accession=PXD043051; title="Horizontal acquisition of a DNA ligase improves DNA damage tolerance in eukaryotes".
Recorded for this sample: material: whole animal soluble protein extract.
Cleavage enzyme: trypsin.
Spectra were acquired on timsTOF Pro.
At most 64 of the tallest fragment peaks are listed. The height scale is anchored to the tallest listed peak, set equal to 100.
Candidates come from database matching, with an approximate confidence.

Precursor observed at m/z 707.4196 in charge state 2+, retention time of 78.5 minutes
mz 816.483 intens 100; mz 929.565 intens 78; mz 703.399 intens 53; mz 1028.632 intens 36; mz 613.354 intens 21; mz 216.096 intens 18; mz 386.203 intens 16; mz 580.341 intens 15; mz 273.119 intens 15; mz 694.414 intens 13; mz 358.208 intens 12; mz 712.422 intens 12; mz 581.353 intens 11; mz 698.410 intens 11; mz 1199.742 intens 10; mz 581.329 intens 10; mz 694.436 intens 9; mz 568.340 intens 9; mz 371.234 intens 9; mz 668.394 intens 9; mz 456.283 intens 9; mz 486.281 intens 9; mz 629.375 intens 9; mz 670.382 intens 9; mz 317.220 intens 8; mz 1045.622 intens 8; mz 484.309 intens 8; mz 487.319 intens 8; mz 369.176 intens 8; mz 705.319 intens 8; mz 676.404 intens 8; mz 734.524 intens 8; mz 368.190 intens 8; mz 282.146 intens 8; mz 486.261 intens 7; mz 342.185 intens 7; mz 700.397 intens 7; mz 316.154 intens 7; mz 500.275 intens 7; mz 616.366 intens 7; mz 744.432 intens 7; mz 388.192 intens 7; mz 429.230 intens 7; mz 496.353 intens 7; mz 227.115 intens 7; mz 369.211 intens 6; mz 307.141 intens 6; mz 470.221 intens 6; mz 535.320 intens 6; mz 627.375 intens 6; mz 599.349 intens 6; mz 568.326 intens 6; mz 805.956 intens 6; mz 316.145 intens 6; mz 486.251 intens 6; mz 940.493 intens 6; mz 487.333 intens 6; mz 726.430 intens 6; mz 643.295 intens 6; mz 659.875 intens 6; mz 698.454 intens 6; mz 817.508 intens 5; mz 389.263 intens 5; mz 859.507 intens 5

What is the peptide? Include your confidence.
NTGLVLLSEVALGK - secure

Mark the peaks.
317.220 -> y(3)+, 487.319 -> y(5)+, 616.366 -> y(6)+, 703.399 -> y(7)+, 816.483 -> y(8)+, 929.565 -> y(9)+, 1028.632 -> y(10)+, 216.096 -> b(2)+, 273.119 -> b(3)+, 386.203 -> b(4)+, 456.283 -> y(9)-H2O++, 368.190 -> b(4)-H2O+, 369.176 -> b(4)-NH3+, 580.341 -> b(6)-H2O+, 581.329 -> b(6)-NH3+, 694.414 -> b(7)-NH3+, 358.208 -> a(4)+, 698.410 -> precursor-H2O++, 429.230 -> int LSEV

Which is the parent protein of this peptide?
Poly [ADP-ribose] polymerase (EDS130_LOCUS17483, A0A814KK60, Adineta ricciae), residues 611 to 624 (not unique: other genes encoding it, 15).

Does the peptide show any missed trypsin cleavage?
None were missed.

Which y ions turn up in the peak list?
y3, y5, y6, y7, y8, y9 and y10.

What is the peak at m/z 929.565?
The signal at m/z 929.565 corresponds to y(9)+, namely the last 9 residues (LLSEVALGK), charge 1+.